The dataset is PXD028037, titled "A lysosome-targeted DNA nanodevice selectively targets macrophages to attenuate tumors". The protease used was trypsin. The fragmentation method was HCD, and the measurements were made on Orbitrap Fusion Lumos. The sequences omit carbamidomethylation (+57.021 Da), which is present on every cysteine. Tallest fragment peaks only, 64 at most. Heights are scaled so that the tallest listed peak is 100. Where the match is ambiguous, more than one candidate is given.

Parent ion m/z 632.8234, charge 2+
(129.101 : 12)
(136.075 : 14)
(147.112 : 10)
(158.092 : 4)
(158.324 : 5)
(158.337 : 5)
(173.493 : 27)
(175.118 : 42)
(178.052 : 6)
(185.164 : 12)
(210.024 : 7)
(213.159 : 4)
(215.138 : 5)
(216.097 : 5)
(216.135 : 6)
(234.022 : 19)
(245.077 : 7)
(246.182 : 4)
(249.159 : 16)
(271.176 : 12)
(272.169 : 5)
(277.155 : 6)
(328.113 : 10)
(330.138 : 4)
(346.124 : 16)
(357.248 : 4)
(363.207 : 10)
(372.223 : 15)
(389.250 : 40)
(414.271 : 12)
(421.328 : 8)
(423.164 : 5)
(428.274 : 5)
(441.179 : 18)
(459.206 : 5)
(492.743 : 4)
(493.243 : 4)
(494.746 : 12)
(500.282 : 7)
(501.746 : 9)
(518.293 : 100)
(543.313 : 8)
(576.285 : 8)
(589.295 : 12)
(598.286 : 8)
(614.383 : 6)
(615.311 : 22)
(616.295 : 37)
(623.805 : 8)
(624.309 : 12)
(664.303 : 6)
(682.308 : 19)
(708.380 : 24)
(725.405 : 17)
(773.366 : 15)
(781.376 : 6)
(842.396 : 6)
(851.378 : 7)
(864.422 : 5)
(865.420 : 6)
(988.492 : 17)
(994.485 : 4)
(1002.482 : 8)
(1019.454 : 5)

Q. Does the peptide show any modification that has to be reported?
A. Modifications to report: none.

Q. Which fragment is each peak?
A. y1 147.112; y2 246.182; y4 414.271; y5 543.313; y7 773.366; y9 988.492; y9++ 494.746; y10++ 576.285; b2 277.155; b7 851.378; y1-H2O 129.101; b5-H2O 589.295; a2 249.159; p-NH3++ 624.309; Imm-Y 136.075

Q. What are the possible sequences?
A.
1. LYSKDDEPAVK (99%)

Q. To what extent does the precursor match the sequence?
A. Computed m/z 632.8246, giving -1.9 ppm error.

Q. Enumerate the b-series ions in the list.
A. b2 and b7.

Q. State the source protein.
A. Quinone oxidoreductase-like protein 1 (Cryzl1, Q921W4), residues 228 to 238.